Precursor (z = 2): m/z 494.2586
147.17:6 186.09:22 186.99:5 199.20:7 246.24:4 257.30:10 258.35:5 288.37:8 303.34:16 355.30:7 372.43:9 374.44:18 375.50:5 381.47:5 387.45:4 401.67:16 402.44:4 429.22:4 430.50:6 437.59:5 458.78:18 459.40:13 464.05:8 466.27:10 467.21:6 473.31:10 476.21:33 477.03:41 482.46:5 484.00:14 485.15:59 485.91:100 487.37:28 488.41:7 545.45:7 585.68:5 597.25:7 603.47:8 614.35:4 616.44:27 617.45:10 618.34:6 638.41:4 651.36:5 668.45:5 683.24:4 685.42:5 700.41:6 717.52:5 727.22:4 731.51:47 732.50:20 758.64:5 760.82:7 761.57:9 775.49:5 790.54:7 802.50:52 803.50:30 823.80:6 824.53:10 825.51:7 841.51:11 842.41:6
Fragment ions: 147.17 = y1; 186.09 = b2; 246.24 = y2; 257.30 = b3; 303.34 = y3; 355.30 = b4-NH3; 372.43 = b4; 374.44 = y4; 375.50 = y4 iso1; 458.78 = y9^2+; 473.31 = a5; 485.15 = p-H2O^2+; 487.37 = y5; 488.41 = y5 iso1; 614.35 = b6; 616.44 = y6; 617.45 = y6 iso1; 668.45 = b7-NH3; 685.42 = b7; 731.51 = y7; 732.50 = y7 iso1; 802.50 = y8; 803.50 = y8 iso1; 824.53 = b9-NH3; 841.51 = b9; 842.41 = b9 iso1
Proposed peptides:
- ANADEIAGVK: firm
Calculated mass: 986.5033 Da; Intensity explained: 52%; Bonds covered: 9 of 9; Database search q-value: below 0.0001; Order not fixed by the main ion series: none

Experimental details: Species in the dataset: Bathymodiolus thermophilus and Bathymodiolus azoricus. Recorded for this sample: material: gill tissue. Digestion: trypsin. The fragment scans are low resolution (about ±0.5 m/z).